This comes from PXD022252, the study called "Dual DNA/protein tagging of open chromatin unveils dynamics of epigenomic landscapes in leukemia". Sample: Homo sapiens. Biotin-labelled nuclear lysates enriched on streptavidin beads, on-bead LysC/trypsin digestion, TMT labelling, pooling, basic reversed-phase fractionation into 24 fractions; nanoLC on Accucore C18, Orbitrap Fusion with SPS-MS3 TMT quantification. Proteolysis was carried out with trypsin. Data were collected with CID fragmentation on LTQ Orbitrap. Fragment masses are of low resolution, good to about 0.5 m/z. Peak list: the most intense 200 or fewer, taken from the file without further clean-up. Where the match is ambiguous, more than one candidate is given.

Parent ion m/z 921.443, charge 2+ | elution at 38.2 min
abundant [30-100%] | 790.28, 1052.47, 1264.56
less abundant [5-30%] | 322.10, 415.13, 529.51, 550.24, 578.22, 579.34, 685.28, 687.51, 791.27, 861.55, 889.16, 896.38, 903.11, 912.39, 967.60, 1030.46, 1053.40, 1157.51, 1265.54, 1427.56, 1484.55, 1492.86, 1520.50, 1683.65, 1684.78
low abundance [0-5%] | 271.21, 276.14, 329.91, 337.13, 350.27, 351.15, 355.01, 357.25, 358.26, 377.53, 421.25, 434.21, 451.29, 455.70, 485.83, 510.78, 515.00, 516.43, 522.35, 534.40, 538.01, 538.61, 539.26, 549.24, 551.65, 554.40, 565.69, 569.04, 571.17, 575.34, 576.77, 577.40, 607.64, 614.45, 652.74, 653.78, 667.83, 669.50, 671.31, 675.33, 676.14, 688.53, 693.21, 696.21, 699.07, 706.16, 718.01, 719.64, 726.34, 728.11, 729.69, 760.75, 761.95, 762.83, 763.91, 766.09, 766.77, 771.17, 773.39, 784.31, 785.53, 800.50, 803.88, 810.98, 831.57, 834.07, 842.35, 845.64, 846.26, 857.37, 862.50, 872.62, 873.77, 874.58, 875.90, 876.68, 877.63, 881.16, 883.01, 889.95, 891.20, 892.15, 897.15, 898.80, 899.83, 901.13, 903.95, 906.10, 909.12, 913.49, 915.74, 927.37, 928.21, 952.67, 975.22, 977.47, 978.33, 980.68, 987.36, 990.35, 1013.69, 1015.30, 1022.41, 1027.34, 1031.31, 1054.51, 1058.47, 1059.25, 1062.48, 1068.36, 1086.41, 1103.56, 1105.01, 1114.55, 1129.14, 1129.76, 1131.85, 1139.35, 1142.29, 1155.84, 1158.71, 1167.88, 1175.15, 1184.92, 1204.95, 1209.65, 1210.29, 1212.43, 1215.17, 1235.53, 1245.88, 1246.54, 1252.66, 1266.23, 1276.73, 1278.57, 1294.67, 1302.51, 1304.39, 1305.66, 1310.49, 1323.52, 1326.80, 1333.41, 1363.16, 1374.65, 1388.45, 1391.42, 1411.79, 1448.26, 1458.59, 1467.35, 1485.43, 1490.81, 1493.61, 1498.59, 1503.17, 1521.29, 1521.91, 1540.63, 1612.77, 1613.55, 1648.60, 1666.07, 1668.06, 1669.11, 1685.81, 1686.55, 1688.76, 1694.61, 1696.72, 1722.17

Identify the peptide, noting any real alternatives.
[+229.1629]-QGYPDHMVFSEFR, near certain, 99%

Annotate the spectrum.
322.10  y2
685.28  y5
784.31  y6
1052.47  y8
1264.56  y10
1427.56  y11
1484.55  y12
358.26  b1
415.13  b2
578.22  b3
790.28  b5
927.37  b6
1058.47  b7
1157.51  b8
1246.54  y10-H2O
773.39  b5-NH3
550.24  a3
1030.46  a7
912.39  precursor-H2O(2+)
791.27  b5 iso1
1053.40  y8 iso1
1265.54  y10 iso1
1485.43  y12 iso1

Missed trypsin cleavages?
Missed sites: 0.